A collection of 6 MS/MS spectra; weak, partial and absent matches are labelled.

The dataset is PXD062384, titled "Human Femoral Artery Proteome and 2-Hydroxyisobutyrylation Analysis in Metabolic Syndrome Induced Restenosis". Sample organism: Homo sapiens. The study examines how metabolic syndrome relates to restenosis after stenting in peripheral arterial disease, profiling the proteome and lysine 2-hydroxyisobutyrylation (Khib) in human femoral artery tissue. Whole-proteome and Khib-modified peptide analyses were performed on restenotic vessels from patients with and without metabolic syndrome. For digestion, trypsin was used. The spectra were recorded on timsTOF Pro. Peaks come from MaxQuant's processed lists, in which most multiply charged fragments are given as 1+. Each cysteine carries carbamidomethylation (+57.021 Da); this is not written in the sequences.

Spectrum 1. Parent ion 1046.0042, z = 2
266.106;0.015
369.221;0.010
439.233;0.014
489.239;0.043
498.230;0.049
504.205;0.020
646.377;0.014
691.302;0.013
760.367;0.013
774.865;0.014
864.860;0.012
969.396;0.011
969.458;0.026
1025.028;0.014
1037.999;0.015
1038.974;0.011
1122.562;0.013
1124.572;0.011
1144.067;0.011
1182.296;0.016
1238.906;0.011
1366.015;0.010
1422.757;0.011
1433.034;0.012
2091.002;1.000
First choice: (+26)-RAEDGSVIDYELIDQDAR (confidence 35%) or other (confidence 65%)
Observed mass: 2089.994 Da
Assigned peaks:
266.106;0.015 <?>
369.221;0.010 <?>
439.233;0.014 <?>
489.239;0.043 <y4>
498.230;0.049 <b4>
504.205;0.020 <?>
646.377;0.014 <?>
691.302;0.013 <?>
760.367;0.013 <y13-NH3 2+>
774.865;0.014 <?>
864.860;0.012 <?>
969.396;0.011 <?>
969.458;0.026 <b9>
1025.028;0.014 <?>
1037.999;0.015 <?>
1038.974;0.011 <?>
1122.562;0.013 <y9>
1124.572;0.011 <?>
1144.067;0.011 <?>
1182.296;0.016 <?>
1238.906;0.011 <?>
1366.015;0.010 <?>
1422.757;0.011 <?>
1433.034;0.012 <?>
2091.002;1.000 <precursor>

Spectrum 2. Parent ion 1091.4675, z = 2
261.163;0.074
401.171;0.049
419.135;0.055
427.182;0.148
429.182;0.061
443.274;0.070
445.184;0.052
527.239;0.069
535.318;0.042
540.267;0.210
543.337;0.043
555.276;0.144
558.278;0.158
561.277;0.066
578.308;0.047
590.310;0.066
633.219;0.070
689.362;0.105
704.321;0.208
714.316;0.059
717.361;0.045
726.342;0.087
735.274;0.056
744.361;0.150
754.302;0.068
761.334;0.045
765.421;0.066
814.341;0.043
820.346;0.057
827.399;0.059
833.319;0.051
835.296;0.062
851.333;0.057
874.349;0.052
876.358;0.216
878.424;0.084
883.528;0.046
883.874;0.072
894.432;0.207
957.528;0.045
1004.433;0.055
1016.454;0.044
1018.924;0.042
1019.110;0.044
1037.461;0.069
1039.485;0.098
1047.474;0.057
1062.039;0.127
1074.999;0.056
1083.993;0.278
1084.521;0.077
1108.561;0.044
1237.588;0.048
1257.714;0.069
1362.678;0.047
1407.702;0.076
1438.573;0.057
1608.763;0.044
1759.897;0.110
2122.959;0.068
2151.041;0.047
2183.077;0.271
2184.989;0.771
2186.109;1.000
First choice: DN(deam)LTLWTSDMQGDGEEQNK (confidence 85%) or other (confidence 15%)
Cleavages seen: 6 of 18
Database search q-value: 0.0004
Source protein: 14-3-3 protein epsilon (YWHAE, P62258)
Observed mass: 2180.920 Da
Residues the ladder does not order: D1-L5, T7-D9, G12-D13, G14-K19
Assigned peaks:
261.163;0.074 <?>
401.171;0.049 <?>
419.135;0.055 <?>
427.182;0.148 <b4-H2O>
429.182;0.061 <?>
443.274;0.070 <?>
445.184;0.052 <?>
527.239;0.069 <?>
535.318;0.042 <?>
540.267;0.210 <b5-H2O>
543.337;0.043 <?>
555.276;0.144 <?>
558.278;0.158 <b5>
561.277;0.066 <?>
578.308;0.047 <?>
590.310;0.066 <?>
633.219;0.070 <?>
689.362;0.105 <?>
704.321;0.208 <y6>
714.316;0.059 <?>
717.361;0.045 <?>
726.342;0.087 <b6-H2O>
735.274;0.056 <?>
744.361;0.150 <b6>
754.302;0.068 <?>
761.334;0.045 <?>
765.421;0.066 <?>
814.341;0.043 <?>
820.346;0.057 <?>
827.399;0.059 <b7-H2O>
833.319;0.051 <?>
835.296;0.062 <?>
851.333;0.057 <?>
874.349;0.052 <?>
876.358;0.216 <y8>
878.424;0.084 <?>
883.528;0.046 <?>
883.874;0.072 <?>
894.432;0.207 <?>
957.528;0.045 <?>
1004.433;0.055 <y9>
1016.454;0.044 <?>
1018.924;0.042 <?>
1019.110;0.044 <?>
1037.461;0.069 <?>
1039.485;0.098 <?>
1047.474;0.057 <b9>
1062.039;0.127 <?>
1074.999;0.056 <?>
1083.993;0.278 <?>
1084.521;0.077 <?>
1108.561;0.044 <?>
1237.588;0.048 <?>
1257.714;0.069 <?>
1362.678;0.047 <?>
1407.702;0.076 <?>
1438.573;0.057 <y13>
1608.763;0.044 <?>
1759.897;0.110 <?>
2122.959;0.068 <?>
2151.041;0.047 <?>
2183.077;0.271 <?>
2184.989;0.771 <?>
2186.109;1.000 <?>

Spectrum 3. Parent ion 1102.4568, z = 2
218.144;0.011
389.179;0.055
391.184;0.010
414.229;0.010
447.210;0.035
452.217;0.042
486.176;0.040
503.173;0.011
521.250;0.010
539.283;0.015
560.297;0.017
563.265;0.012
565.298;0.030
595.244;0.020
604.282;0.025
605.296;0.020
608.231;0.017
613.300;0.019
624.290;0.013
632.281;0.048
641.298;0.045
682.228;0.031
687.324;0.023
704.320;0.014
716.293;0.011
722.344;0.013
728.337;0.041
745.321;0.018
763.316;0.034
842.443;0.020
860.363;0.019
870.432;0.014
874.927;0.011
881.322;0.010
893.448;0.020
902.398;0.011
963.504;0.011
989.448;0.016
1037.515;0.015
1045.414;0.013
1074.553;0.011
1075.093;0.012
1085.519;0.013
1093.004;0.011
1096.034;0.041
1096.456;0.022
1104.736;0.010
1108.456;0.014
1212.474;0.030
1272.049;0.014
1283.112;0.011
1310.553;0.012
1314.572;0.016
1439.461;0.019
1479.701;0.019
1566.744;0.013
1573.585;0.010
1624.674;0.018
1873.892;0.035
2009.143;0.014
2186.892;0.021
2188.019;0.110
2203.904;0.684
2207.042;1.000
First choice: PYQGWMMVDCTCLGEGSGR (confidence 65%) or other (confidence 35%)
Observed mass: 2202.899 Da
Assigned peaks:
218.144;0.011 <?>
389.179;0.055 <b3>
391.184;0.010 <?>
414.229;0.010 <?>
447.210;0.035 <?>
452.217;0.042 <?>
486.176;0.040 <?>
503.173;0.011 <?>
521.250;0.010 <?>
539.283;0.015 <?>
560.297;0.017 <?>
563.265;0.012 <?>
565.298;0.030 <?>
595.244;0.020 <?>
604.282;0.025 <a5>
605.296;0.020 <?>
608.231;0.017 <?>
613.300;0.019 <?>
624.290;0.013 <?>
632.281;0.048 <b5>
641.298;0.045 <?>
682.228;0.031 <?>
687.324;0.023 <?>
704.320;0.014 <?>
716.293;0.011 <?>
722.344;0.013 <?>
728.337;0.041 <?>
745.321;0.018 <b6-H2O>
763.316;0.034 <b6>
842.443;0.020 <?>
860.363;0.019 <?>
870.432;0.014 <?>
874.927;0.011 <?>
881.322;0.010 <?>
893.448;0.020 <?>
902.398;0.011 <?>
963.504;0.011 <?>
989.448;0.016 <?>
1037.515;0.015 <?>
1045.414;0.013 <y18-NH3 2+>
1074.553;0.011 <?>
1075.093;0.012 <?>
1085.519;0.013 <?>
1093.004;0.011 <?>
1096.034;0.041 <?>
1096.456;0.022 <y10>
1104.736;0.010 <?>
1108.456;0.014 <b9>
1212.474;0.030 <?>
1272.049;0.014 <?>
1283.112;0.011 <?>
1310.553;0.012 <y12>
1314.572;0.016 <?>
1439.461;0.019 <?>
1479.701;0.019 <?>
1566.744;0.013 <?>
1573.585;0.010 <?>
1624.674;0.018 <b13-H2O>
1873.892;0.035 <?>
2009.143;0.014 <?>
2186.892;0.021 <?>
2188.019;0.110 <?>
2203.904;0.684 <precursor>
2207.042;1.000 <?>

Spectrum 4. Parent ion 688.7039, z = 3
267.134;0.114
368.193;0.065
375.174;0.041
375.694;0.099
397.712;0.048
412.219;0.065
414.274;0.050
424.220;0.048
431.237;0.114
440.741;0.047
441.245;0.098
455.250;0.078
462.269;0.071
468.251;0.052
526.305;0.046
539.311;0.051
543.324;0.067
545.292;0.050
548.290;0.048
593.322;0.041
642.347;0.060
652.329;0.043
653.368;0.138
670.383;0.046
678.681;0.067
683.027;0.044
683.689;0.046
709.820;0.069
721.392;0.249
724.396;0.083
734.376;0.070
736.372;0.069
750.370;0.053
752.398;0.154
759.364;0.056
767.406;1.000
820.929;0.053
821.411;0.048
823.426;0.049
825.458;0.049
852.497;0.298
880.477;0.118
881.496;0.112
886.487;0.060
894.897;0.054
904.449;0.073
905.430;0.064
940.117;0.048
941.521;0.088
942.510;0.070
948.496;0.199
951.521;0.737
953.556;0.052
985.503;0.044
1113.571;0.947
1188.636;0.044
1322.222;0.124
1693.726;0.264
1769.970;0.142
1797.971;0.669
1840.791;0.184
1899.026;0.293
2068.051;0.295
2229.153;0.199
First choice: KPADLQNLAPGTHPPFITF (confidence 90%)
Cleavages seen: 8 of 18
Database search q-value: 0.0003
Source protein: Chloride intracellular channel protein 4 (CLIC4, Q9Y696)
Observed mass: 2063.090 Da
Peptide ends: one end was not made by the enzyme
Residues the ladder does not order: K1-D4, L5-Q6, P10-H13, P14-I17
Assigned peaks:
267.134;0.114 <y2>
368.193;0.065 <?>
375.174;0.041 <?>
375.694;0.099 <b7-NH3 2+>
397.712;0.048 <?>
412.219;0.065 <b4>
414.274;0.050 <?>
424.220;0.048 <?>
431.237;0.114 <?>
440.741;0.047 <b8 2+>
441.245;0.098 <?>
455.250;0.078 <?>
462.269;0.071 <?>
468.251;0.052 <?>
526.305;0.046 <?>
539.311;0.051 <?>
543.324;0.067 <?>
545.292;0.050 <?>
548.290;0.048 <y10-H2O 2+>
593.322;0.041 <?>
642.347;0.060 <?>
652.329;0.043 <?>
653.368;0.138 <b6>
670.383;0.046 <?>
678.681;0.067 <?>
683.027;0.044 <precursor-NH3 3+>
683.689;0.046 <?>
709.820;0.069 <?>
721.392;0.249 <y6>
724.396;0.083 <?>
734.376;0.070 <?>
736.372;0.069 <?>
750.370;0.053 <b7-NH3>
752.398;0.154 <?>
759.364;0.056 <?>
767.406;1.000 <b7>
820.929;0.053 <?>
821.411;0.048 <?>
823.426;0.049 <?>
825.458;0.049 <?>
852.497;0.298 <a8>
880.477;0.118 <b8>
881.496;0.112 <?>
886.487;0.060 <?>
894.897;0.054 <?>
904.449;0.073 <?>
905.430;0.064 <?>
940.117;0.048 <?>
941.521;0.088 <?>
942.510;0.070 <?>
948.496;0.199 <?>
951.521;0.737 <b9>
953.556;0.052 <?>
985.503;0.044 <?>
1113.571;0.947 <y10>
1188.636;0.044 <b12-H2O>
1322.222;0.124 <?>
1693.726;0.264 <?>
1769.970;0.142 <a17>
1797.971;0.669 <b17>
1840.791;0.184 <?>
1899.026;0.293 <b18>
2068.051;0.295 <?>
2229.153;0.199 <?>

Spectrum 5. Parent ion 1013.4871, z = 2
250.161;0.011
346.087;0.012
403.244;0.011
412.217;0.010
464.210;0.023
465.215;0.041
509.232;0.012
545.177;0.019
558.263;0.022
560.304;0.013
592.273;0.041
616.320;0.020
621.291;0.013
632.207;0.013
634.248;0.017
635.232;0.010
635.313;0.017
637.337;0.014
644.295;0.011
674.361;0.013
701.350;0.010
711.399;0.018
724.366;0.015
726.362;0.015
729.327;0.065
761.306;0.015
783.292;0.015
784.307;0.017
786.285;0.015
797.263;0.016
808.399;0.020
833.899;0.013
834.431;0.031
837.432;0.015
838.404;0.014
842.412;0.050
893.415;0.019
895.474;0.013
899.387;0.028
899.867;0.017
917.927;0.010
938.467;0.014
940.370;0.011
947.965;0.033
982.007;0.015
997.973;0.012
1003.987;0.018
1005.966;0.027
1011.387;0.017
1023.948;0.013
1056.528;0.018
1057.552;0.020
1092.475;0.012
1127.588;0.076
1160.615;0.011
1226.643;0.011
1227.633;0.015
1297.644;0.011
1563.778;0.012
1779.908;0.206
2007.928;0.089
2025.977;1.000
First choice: MDPLNDNVATLLHQSSDR (confidence 99%)
Cleavages seen: 9 of 17
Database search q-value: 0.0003
Source protein: Myosin-10 (MYH10, P35580)
Observed mass: 2024.960 Da
Peptide ends: one end was not made by the enzyme
Residues the ladder does not order: P3-N7, T10-L11, S15-R18
Assigned peaks:
250.161;0.011 <?>
346.087;0.012 <?>
403.244;0.011 <?>
412.217;0.010 <?>
464.210;0.023 <y4>
465.215;0.041 <?>
509.232;0.012 <?>
545.177;0.019 <?>
558.263;0.022 <?>
560.304;0.013 <?>
592.273;0.041 <y5>
616.320;0.020 <?>
621.291;0.013 <?>
632.207;0.013 <?>
634.248;0.017 <?>
635.232;0.010 <?>
635.313;0.017 <?>
637.337;0.014 <?>
644.295;0.011 <?>
674.361;0.013 <?>
701.350;0.010 <?>
711.399;0.018 <?>
724.366;0.015 <?>
726.362;0.015 <?>
729.327;0.065 <y6>
761.306;0.015 <?>
783.292;0.015 <b7-NH3>
784.307;0.017 <?>
786.285;0.015 <?>
797.263;0.016 <?>
808.399;0.020 <?>
833.899;0.013 <?>
834.431;0.031 <?>
837.432;0.015 <?>
838.404;0.014 <?>
842.412;0.050 <y7>
893.415;0.019 <?>
895.474;0.013 <?>
899.387;0.028 <b8>
899.867;0.017 <?>
917.927;0.010 <b17-NH3 2+>
938.467;0.014 <y8-NH3>
940.370;0.011 <?>
947.965;0.033 <y17 2+>
982.007;0.015 <?>
997.973;0.012 <?>
1003.987;0.018 <?>
1005.966;0.027 <?>
1011.387;0.017 <?>
1023.948;0.013 <?>
1056.528;0.018 <y9>
1057.552;0.020 <?>
1092.475;0.012 <?>
1127.588;0.076 <y10>
1160.615;0.011 <?>
1226.643;0.011 <y11>
1227.633;0.015 <?>
1297.644;0.011 <b12>
1563.778;0.012 <?>
1779.908;0.206 <y16>
2007.928;0.089 <?>
2025.977;1.000 <precursor>

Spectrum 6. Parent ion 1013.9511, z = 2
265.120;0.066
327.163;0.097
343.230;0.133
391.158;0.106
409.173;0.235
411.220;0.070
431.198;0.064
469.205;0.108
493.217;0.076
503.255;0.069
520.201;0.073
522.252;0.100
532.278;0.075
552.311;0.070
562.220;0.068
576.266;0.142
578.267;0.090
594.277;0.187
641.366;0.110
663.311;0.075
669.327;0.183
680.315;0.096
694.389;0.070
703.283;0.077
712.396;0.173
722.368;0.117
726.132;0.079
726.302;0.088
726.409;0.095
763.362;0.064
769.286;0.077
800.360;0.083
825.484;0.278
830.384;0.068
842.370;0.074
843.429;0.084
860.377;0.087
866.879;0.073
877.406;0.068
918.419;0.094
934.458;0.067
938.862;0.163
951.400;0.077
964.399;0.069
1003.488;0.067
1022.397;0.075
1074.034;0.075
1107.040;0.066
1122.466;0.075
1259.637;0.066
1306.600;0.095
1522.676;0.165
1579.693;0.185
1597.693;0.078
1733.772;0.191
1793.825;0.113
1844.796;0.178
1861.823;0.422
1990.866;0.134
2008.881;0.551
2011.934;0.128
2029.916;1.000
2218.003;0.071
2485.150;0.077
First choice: YSETLKPDNFEESGYTF (confidence 80%) or other (confidence 20%)
Observed mass: 2025.888 Da
Assigned peaks:
265.120;0.066 <?>
327.163;0.097 <?>
343.230;0.133 <internal TLK>
391.158;0.106 <internal NFE>
409.173;0.235 <internal SGYT>
411.220;0.070 <?>
431.198;0.064 <?>
469.205;0.108 <y4-H2O>
493.217;0.076 <?>
503.255;0.069 <?>
520.201;0.073 <internal NFEE>
522.252;0.100 <?>
532.278;0.075 <?>
552.311;0.070 <?>
562.220;0.068 <?>
576.266;0.142 <b5-H2O>
578.267;0.090 <?>
594.277;0.187 <b5>
641.366;0.110 <?>
663.311;0.075 <?>
669.327;0.183 <?>
680.315;0.096 <?>
694.389;0.070 <?>
703.283;0.077 <y6>
712.396;0.173 <?>
722.368;0.117 <b6>
726.132;0.079 <?>
726.302;0.088 <?>
726.409;0.095 <?>
763.362;0.064 <?>
769.286;0.077 <?>
800.360;0.083 <?>
825.484;0.278 <?>
830.384;0.068 <?>
842.370;0.074 <?>
843.429;0.084 <?>
860.377;0.087 <?>
866.879;0.073 <?>
877.406;0.068 <?>
918.419;0.094 <?>
934.458;0.067 <b8>
938.862;0.163 <?>
951.400;0.077 <?>
964.399;0.069 <?>
1003.488;0.067 <?>
1022.397;0.075 <?>
1074.034;0.075 <?>
1107.040;0.066 <?>
1122.466;0.075 <?>
1259.637;0.066 <?>
1306.600;0.095 <b11-H2O>
1522.676;0.165 <b13-H2O>
1579.693;0.185 <b14-H2O>
1597.693;0.078 <b14>
1733.772;0.191 <?>
1793.825;0.113 <?>
1844.796;0.178 <b16-NH3>
1861.823;0.422 <b16>
1990.866;0.134 <?>
2008.881;0.551 <?>
2011.934;0.128 <?>
2029.916;1.000 <?>
2218.003;0.071 <?>
2485.150;0.077 <?>